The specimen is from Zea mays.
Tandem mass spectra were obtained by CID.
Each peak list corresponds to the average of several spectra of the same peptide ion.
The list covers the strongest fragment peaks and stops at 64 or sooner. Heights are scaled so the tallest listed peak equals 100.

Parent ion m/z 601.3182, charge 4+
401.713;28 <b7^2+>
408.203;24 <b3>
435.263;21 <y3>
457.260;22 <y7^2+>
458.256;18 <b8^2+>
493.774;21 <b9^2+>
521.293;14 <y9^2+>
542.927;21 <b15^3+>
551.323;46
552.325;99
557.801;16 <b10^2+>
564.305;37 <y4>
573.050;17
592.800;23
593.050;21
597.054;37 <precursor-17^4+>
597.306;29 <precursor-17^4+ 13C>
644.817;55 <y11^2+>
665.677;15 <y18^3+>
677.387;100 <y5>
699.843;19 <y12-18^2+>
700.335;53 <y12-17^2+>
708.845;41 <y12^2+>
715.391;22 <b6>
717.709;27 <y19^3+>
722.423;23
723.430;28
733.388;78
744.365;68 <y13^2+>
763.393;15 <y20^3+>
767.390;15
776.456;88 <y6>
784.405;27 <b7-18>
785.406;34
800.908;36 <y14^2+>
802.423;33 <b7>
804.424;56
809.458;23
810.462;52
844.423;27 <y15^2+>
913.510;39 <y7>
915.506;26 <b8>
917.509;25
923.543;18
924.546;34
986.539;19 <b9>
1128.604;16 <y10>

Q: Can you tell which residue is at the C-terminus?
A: The residue is arginine (R).

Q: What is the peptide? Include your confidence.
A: NHRPPLSLAQC(+57.02)SGAHVLEFLR
Reliability: high, 99%

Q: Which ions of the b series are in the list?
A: b3, b6, b7, b8, b9, b10 and b15.